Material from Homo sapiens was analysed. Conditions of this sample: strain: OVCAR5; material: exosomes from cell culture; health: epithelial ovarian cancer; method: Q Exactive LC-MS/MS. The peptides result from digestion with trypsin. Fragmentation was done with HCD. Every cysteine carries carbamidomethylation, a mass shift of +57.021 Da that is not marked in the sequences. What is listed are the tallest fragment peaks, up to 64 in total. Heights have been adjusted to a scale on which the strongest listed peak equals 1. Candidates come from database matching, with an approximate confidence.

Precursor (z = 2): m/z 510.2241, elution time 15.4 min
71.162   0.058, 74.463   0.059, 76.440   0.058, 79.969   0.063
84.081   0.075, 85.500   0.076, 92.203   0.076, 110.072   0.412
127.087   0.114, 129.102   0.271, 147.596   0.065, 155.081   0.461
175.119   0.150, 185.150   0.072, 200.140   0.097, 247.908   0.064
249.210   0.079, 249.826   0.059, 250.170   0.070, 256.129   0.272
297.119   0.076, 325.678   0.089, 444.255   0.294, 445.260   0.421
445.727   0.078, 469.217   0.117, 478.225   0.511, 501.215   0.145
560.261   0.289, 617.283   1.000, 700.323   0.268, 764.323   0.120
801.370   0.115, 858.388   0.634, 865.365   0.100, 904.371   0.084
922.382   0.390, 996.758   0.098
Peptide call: PGTM(+15.99)GPQCR (prob. 0.99)
Modified residues: oxidation on M4; Molecular formula: C39H66N14O14S2; Monoisotopic mass: 1018.4324 Da; Mass error: +1.2 ppm; Explained intensity: 62%; Bond coverage: 6 of 8
What each peak is: 127.087 a2, 155.081 b2, 175.119 y1, 256.129 b3, 478.225 precursor-CH4SO++, 501.215 precursor-H2O++, 560.261 y4, 617.283 y5, 700.323 y6-CH4SO, 764.323 y6, 801.370 y7-CH4SO, 858.388 y8-CH4SO, 865.365 y7, 904.371 y8-H2O, 922.382 y8